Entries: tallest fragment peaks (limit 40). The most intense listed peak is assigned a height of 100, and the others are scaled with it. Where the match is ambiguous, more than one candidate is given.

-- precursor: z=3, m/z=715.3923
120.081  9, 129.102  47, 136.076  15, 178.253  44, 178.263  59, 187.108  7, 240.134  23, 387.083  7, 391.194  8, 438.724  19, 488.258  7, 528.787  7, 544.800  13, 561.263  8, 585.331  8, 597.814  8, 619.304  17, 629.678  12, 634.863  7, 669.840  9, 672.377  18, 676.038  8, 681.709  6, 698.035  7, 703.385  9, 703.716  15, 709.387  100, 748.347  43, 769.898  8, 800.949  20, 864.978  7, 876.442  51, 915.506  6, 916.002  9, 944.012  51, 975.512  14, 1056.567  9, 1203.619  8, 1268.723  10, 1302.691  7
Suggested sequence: EKGTQGKIVDLVKELDRDT, 0.99
Modifications: none | Formula: C91H158N26O33 | Theoretical neutral mass: 2143.1485 Da | Precursor error: +3.1 ppm | Matched intensity: 64% | From protein: Alpha-1-antitrypsin (SERPINA1, P01009) | Protein positions: 186-204 | Protein's organism: Homo sapiens | Precursor neutral mass: 2143.155 Da | Order not fixed by the main ion series: G6-I8, L15-D16, R17-T19
Peak identities: 240.134 b(2)-H2O | 391.194 y(3) | 438.724 y(7)^2 | 488.258 y(8)^2 | 528.787 b(10)^2 | 544.800 y(9)^2 | 585.331 b(11)^2 | 619.304 y(5) | 629.678 y(17)^3 | 634.863 b(12)^2 | 672.377 y(18)^3 | 709.387 parent-H2O^3 | 748.347 y(6) | 800.949 y(14)^2 | 864.978 y(15)^2 | 876.442 y(7) | 915.506 y(16)^2 | 916.002 y(16)^2 13C | 944.012 y(17)^2 | 975.512 y(8) | 1056.567 b(10) | 1203.619 y(10) | 1268.723 b(12) | 1302.691 y(11)

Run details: The sample derives from Homo sapiens. Sample conditions: material: brain tumor tissue; clinical group: medulloblastoma; extract: HLA class II immunoprecipitation (Tü39 and L243). Protease digestion: not performed. Which instrument and fragmentation? Orbitrap Fusion Lumos and HCD.